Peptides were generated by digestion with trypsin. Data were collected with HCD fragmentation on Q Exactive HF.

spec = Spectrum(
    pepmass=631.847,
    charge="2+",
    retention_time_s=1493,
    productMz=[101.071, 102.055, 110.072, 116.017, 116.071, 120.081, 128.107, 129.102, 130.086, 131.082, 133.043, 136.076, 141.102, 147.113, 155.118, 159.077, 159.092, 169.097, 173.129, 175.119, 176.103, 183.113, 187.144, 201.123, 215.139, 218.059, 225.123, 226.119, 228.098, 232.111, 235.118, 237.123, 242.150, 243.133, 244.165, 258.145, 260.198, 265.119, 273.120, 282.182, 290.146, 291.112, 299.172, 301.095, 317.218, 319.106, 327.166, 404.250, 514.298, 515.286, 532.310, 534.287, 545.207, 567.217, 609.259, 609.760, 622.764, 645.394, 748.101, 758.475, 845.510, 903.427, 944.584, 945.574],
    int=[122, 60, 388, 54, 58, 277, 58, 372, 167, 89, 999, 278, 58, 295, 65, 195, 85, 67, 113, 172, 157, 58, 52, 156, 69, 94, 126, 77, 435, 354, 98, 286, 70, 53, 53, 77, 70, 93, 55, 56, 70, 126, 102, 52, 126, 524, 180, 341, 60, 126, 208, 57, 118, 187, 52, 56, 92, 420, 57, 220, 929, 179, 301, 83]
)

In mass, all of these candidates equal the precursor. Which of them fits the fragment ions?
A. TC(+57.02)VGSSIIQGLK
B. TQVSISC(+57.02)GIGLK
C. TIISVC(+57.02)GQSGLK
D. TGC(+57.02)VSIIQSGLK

(D)
How many b and y ions does each candidate match? 5 for A, 3 for B, 6 for C and 11 for D.

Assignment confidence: probable, 90%
Annotation: 101.071 = Imm-Q | 129.102 = y1-H2O | 130.086 = y1-NH3 | 131.082 = a2 | 133.043 = Imm-C(cam) | 147.113 = y1 | 159.077 = b2 | 258.145 = internal SGL | 260.198 = y2 | 273.120 = internal QSG | 291.112 = a3 | 301.095 = b3-H2O | 317.218 = y3 | 319.106 = b3 | 404.250 = y4 | 514.298 = y5-H2O | 515.286 = y5-NH3 | 532.310 = y5 | 645.394 = y6 | 758.475 = y7 | 845.510 = y8 | 944.584 = y9